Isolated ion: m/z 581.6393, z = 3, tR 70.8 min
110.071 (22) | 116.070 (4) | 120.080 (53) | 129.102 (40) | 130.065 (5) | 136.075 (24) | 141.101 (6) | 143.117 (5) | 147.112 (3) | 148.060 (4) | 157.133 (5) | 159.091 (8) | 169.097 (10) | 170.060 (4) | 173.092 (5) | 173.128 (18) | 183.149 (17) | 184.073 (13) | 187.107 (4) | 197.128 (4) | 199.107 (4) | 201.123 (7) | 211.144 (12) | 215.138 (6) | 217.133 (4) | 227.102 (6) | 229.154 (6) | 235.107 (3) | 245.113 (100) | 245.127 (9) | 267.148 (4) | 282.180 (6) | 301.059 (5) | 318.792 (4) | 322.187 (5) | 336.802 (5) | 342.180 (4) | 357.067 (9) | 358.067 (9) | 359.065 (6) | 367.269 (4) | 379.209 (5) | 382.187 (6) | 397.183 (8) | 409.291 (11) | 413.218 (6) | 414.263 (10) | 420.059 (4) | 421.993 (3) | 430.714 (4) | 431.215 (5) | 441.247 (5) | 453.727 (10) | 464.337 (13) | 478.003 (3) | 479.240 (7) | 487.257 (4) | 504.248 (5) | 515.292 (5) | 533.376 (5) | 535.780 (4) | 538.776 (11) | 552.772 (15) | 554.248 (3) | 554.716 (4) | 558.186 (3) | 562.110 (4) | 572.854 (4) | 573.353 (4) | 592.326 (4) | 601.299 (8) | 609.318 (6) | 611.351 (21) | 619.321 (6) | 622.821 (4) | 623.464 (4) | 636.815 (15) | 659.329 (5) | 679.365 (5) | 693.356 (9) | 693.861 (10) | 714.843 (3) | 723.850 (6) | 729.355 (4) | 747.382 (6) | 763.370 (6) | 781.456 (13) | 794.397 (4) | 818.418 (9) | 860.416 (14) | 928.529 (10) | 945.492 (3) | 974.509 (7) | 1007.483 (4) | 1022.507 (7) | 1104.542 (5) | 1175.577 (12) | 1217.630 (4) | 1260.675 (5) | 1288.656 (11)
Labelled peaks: y1 +E at 148.06, y2 +P at 245.11, y11 at 1288.66, y12 3+ +F at 479.24, b2 +IP at 211.14, b5 +PFH at 592.33, b8 2+ +PFH at 487.26, b9 2+ +P at 535.78, b10 +F at 1217.63, b10 2+ at 609.32, b12 2+ +PA at 693.36, y2-H2O at 227.10, a2 at 183.15, int(PAL) at 282.18, int(PPF) at 342.18, int(PFH) at 382.19, int(PFPA) at 413.22, int(PFHPFH) at 763.37, H immonium at 110.07, F immonium at 120.08, b12 2+ M+1 at 693.86
Candidates, best first: {"IPPFHPFHPFPALPE": 0.99}
Chemical formula: C89H119N19O18 | Precursor mass error: -1.1 ppm | Share of listed intensity explained: 35% | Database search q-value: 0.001 | Source protein: Amyloid beta precursor like protein 2 (APLP2, Q06481) | Location: 596-610 | Neutral mass: 1741.896 Da | Order not shown by the fragments: I1-P2, P6-H8, P11-A12

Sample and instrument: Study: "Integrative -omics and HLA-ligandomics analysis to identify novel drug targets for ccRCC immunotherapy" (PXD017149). Organism(s): Homo sapiens. The sample: material: tumor tissue; clinical group: clear cell renal cell carcinoma; extract: HLA class II peptides (Tü39 and L243 immunoprecipitation). No protease was added before measurement. Fragmentation by HCD; spectra measured on LTQ Orbitrap.